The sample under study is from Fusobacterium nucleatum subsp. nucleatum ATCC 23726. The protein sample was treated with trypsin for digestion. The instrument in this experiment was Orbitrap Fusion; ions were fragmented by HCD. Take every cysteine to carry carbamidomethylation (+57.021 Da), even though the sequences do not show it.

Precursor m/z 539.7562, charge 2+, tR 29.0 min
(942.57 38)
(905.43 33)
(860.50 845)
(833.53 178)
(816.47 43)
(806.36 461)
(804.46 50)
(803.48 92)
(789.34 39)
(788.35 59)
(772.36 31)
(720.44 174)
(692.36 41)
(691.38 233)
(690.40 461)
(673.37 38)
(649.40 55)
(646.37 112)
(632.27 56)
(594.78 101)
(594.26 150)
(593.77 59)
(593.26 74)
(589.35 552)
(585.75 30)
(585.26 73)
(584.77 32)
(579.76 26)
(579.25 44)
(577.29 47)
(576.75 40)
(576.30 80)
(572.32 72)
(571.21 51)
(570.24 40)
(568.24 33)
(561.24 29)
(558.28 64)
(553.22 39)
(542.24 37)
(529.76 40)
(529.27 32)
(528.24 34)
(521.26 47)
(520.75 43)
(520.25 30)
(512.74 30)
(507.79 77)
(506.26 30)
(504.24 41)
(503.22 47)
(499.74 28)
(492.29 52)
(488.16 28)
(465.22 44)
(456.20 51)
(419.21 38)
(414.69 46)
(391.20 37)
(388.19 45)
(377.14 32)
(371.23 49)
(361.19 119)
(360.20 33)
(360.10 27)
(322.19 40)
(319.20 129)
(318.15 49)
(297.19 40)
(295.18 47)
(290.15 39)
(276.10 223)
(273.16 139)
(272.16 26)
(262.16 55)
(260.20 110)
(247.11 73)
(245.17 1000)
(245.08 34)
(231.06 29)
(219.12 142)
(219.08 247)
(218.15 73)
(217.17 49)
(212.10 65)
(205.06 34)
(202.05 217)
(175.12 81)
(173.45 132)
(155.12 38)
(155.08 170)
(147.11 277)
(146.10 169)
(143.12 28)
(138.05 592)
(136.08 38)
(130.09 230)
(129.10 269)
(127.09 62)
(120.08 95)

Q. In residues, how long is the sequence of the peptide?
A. It contains 9 residues.

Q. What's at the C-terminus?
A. That is lysine (K).

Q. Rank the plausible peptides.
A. {"[Delta:H(2)C(2)]-FVDDEQTAK": "85%"}

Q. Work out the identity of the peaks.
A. imm. F (120.08); y1-H2O (129.10); y1-NH3 (130.09); a1 (146.10); y1 (147.11); y2 (218.15); a2 (245.17); b2 (273.16); y3 (319.20); internal-DDE (360.10); b3 (388.19); internal-DDEQ (488.16); b4 (503.22); y5-H2O (558.28); y5 (576.30); b5 (632.27); y7-H2O (788.35); y7 (806.36); y8 (905.43)